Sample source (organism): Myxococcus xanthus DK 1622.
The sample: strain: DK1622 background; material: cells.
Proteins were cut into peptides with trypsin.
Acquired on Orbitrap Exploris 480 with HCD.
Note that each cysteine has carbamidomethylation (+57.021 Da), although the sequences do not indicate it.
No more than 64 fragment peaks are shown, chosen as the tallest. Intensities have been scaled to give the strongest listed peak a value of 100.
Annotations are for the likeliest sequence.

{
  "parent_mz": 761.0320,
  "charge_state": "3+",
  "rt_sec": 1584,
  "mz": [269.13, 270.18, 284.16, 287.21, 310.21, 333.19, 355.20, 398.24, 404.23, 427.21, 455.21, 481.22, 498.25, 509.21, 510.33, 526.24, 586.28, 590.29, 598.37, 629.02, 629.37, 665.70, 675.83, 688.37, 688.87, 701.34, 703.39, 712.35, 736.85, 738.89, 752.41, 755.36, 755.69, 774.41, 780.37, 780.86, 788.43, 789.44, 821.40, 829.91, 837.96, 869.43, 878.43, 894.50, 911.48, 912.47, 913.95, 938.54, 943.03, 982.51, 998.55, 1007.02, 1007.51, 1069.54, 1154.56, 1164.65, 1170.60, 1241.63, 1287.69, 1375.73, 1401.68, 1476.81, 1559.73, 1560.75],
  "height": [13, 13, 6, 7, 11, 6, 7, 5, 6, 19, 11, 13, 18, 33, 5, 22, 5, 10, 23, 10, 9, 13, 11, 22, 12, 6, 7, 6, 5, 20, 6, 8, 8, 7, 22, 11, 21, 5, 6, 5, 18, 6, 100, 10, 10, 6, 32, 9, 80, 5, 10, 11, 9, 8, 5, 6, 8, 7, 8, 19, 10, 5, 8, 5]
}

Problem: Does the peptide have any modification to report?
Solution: No, none.

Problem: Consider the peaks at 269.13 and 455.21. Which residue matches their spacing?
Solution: The gap amounts to 186.08; the matching residue is tryptophan (W) at residue mass 186.08.

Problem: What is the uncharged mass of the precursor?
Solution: Neutral mass = 3 × (m/z − 1.00728) = 2280.074 Da.

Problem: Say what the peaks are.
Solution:
* 333.19 = y2 +WK
* 404.23 = y3 +A
* 590.29 = y5 +GE
* 703.39 = y6 +I
* 774.41 = y7 +A
* 911.48 = y8 +H
* 982.51 = y9 +A
* 1069.54 = y10 +S
* 1170.60 = y11 +T
* 1241.63 = y12 +A
* 1401.68 = y13 +C
* 701.34 = y13(2+)
* 736.85 = y14(2+) +A
* 1559.73 = y15 +S
* 780.37 = y15(2+)
* 829.91 = y16(2+) +V
* 878.43 = y17(2+) +P
* 913.95 = y18(2+) +A
* 269.13 = b3 +GPN
* 455.21 = b4 +W
* 526.24 = b5 +A
* 821.40 = y16-NH3(2+)
* 869.43 = y17-H2O(2+)
* 509.21 = b5-NH3
* 780.86 = b16-H2O(2+)
* 427.21 = a4
* 498.25 = a5
* 755.36 = precursor-NH3(3+)
* 284.16 = int. PVS
* 355.20 = int. APVS

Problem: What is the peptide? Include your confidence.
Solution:
1. GPNWAPVSACATSAHAIGEAWK, 0.99

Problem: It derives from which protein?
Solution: 3-oxoacyl-[acyl-carrier-protein] synthase 2 (fabF, Q1D343), residues 160 to 181.

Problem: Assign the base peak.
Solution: m/z 878.43 is y17(2+): the last 17 residues (PVSACATSAHAIGEAWK), charge 2+.

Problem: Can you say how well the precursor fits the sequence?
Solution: Calculation gives m/z 761.0321, hence an error of -0.2 ppm.

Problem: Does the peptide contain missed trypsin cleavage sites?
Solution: No missed cleavages.